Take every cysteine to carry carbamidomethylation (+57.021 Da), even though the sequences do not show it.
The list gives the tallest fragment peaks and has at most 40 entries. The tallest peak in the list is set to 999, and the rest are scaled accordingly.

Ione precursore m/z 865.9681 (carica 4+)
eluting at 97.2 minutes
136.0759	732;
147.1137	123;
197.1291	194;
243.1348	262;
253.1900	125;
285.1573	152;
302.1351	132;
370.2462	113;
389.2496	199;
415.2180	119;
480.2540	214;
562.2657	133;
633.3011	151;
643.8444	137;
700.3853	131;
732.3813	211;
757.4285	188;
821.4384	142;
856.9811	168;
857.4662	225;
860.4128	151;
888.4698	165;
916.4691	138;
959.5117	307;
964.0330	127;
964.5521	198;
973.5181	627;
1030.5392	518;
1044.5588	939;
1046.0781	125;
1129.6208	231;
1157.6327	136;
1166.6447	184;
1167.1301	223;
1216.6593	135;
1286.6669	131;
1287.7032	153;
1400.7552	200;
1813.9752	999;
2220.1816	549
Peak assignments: y1 (147.1137), y3 (389.2496), y9 (973.5181), y10 (1044.5588), y11 (1157.6327), y12 (1286.6669), y12^2 (643.8444), y13^2 (700.3853), y15^2 (821.4384), y16^2 (856.9811), y17 (1813.9752), y18^2 (964.0330), y21^2 (1166.6447), b8 (757.4285), b9 (888.4698), b10 (959.5117), b11 (1030.5392), b12 (1129.6208), int. PV (197.1291), int. LE (243.1348), int. GVGA (285.1573), int. TAE (302.1351), int. LTAE (415.2180), int. PVYMA (562.2657), Imm-Y (136.0759)
Best candidate: IGVGAPVYMAAVLEYLTAEILELAGNAARDNKK (0.99)
Modifications: none
Monoisotopic mass: 3459.8436 Da
Precursor error: -0.1 ppm
Share of listed intensity explained: 71%
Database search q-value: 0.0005
Protein match: Core histone macro-H2A.1 (MACROH2A1, O75367)
Residues: 41-73
Species: Homo sapiens

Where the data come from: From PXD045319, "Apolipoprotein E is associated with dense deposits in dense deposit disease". Derived from Homo sapiens. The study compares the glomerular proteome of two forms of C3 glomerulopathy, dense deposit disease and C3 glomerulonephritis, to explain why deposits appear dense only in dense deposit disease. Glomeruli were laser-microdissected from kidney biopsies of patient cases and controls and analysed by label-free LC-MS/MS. Sample details: material: laser-microdissected glomeruli (FFPE kidney biopsy). Digestion protease: trypsin.